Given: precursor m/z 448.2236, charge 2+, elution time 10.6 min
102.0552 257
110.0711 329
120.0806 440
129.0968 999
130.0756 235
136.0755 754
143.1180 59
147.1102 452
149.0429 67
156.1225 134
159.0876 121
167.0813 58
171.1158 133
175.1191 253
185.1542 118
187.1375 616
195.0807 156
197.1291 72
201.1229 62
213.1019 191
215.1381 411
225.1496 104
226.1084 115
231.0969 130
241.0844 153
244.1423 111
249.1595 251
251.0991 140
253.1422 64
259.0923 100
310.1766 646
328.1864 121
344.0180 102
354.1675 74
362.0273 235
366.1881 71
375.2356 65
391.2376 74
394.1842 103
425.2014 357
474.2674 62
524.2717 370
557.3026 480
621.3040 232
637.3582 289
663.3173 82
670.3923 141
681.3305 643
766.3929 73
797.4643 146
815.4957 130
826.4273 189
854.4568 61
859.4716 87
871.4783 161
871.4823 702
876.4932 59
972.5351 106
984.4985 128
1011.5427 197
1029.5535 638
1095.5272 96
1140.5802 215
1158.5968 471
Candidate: EELVDYK
Match confidence: almost certain
Mass error: -0.9 ppm
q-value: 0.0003
Order not fixed by the main ion series: none
Explained peaks:
| m/z | ion |
|---|---|
| 102.0552 | a1 |
| 136.0755 | Imm-Y |
| 147.1102 | y1 |
| 231.0969 | a2 |
| 241.0844 | b2-H2O |
| 259.0923 | b2 |
| 310.1766 | y2 |
| 328.1864 | internal LVD |
| 354.1675 | b3-H2O |
| 425.2014 | y3 |
| 524.2717 | y4 |
| 637.3582 | y5 |
| 766.3929 | y6 |

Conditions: The peptides come from proteins digested with trypsin.